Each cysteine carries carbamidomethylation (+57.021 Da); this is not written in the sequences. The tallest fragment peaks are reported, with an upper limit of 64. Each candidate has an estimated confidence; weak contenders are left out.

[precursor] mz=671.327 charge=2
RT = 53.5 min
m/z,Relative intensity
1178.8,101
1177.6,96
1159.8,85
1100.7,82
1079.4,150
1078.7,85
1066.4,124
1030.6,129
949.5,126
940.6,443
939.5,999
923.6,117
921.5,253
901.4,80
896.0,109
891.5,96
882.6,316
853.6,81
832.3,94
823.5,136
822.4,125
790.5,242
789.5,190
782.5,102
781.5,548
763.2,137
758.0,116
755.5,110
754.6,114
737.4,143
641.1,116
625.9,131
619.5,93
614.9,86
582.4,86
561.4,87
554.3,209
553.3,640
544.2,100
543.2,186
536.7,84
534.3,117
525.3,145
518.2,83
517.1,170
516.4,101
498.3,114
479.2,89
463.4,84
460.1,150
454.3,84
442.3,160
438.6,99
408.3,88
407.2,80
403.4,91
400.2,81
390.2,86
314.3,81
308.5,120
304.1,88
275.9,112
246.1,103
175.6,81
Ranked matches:
1. (-17.03)-QYKGTLDCFVK | secure
Mods: cyclisation to pyroglutamate on the N-terminus
Elemental formula: C61H92N14O18S
Calculated monoisotopic mass: 1340.6435 Da
Backbone bonds with an ion: 7 of 10
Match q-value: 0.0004
Neutral mass: 1340.639 Da
Order not fixed by the main ion series: Q1-Y2, L6-D7, V10-K11
Interpreted peaks:
y8: 939.5
y4: 553.3
y6: 781.5
y8 13C: 940.6
y7: 882.6
y8-H2O or a8: 921.5
y4 13C: 554.3
b7: 789.5
b4-H2O: 442.3
b4: 460.1
b8: 949.5
y9^2: 534.3
y2: 246.1
y6 13C: 782.5
b10-H2O: 1177.6
b3: 403.4
b5: 561.4

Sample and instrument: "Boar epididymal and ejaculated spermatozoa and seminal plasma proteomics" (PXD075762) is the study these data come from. Derived from Sus scrofa domesticus. Recorded for this sample: strain: Pietrain; material: epididymal spermatozoa; health: mature fertile; fraction: gel band 17; extract: SDS extraction, SDS-PAGE in-gel tryptic digest. For digestion, trypsin was used. For these measurements the instrument was LTQ Orbitrap Velos and fragmentation was done by CID. The fragment scans are low resolution (about ±0.5 m/z).